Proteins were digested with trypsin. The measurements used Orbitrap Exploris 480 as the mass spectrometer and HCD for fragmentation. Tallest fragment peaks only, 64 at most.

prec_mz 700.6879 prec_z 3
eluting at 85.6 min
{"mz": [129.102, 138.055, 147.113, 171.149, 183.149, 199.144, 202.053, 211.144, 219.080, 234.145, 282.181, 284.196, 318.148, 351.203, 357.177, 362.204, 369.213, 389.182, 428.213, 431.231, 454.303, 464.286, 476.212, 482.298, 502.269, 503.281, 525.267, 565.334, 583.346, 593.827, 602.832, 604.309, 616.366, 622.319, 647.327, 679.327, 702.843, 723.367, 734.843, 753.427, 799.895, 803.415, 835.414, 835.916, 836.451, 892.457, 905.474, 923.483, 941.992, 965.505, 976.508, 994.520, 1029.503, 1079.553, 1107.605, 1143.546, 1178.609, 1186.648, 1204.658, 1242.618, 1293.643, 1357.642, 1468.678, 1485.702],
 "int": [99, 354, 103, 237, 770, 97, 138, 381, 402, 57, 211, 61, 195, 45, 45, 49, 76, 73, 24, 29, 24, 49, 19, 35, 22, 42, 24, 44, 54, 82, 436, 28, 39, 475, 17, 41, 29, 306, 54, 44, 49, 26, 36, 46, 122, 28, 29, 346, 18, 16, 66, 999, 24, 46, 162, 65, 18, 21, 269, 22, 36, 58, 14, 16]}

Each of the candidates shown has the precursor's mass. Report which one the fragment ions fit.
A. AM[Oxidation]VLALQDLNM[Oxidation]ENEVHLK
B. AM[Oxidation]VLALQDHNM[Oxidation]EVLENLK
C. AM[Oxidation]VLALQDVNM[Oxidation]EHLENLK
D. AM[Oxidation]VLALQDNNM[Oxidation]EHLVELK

C, which is AM[Oxidation]VLALQDVNM[Oxidation]EHLENLK.

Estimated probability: 0.99
Identified fragments: y1-H2O = 129.102, y1 = 147.113, b2 = 219.080, b3 = 318.148, b4 = 431.231, b5 = 502.269, y4 = 503.281, y5 = 616.366, y11-CH4SO(2+) = 647.327, y11(2+) = 679.327, y12-NH3(2+) = 734.843, y6 = 753.427, y13(2+) = 799.895, y14-CH4SO(2+) = 803.415, y14(2+) = 835.414, y14(2+) iso1 = 835.916, y8-CH4SO = 965.505, y8 = 1029.503, y9-CH4SO = 1079.553, y9 = 1143.546, y10-CH4SO = 1178.609, y10 = 1242.618, y11-CH4SO = 1293.643, y11 = 1357.642, y12-NH3 = 1468.678, y12 = 1485.702